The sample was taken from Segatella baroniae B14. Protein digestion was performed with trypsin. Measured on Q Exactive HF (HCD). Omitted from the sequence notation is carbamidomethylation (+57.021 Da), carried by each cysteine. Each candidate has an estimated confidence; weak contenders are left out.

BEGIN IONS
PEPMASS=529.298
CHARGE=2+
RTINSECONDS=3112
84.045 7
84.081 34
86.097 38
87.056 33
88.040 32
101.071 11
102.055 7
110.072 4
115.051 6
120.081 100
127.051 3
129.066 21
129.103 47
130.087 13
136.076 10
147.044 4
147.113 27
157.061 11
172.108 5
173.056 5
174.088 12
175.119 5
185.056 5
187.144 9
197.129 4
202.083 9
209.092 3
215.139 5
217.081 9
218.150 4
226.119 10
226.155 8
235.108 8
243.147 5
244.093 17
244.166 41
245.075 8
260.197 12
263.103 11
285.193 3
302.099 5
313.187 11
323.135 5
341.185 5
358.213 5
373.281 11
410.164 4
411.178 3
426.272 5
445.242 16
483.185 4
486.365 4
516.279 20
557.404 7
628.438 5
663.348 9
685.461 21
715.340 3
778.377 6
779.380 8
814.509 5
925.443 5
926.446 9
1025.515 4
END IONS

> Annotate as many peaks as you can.
84.045 imm(E-H2O) | 84.081 imm(K-NH3) | 86.097 imm(L/I) | 88.040 imm(D) | 101.071 a2 | 102.055 imm(E) | 129.066 b2 | 129.103 y1-H2O | 130.087 y1-NH3 | 147.113 y1 | 244.093 b3 | 260.197 y2 | 302.099 int GDE | 313.187 int GAAI | 373.281 y3 | 483.185 b6-H2O | 486.365 y4 | 557.404 y5 | 628.438 y6 | 685.461 y7 | 814.509 y8

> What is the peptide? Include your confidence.
AGDEGAAIILK - 0.99
Apparently also in the isolation window: NSDNKVFDFASNPK [z=3] - 202.083 b2 | 244.166 y2 | 445.242 y4 | 516.279 y5 | 663.348 y6 | 778.377 y7 | 925.443 y8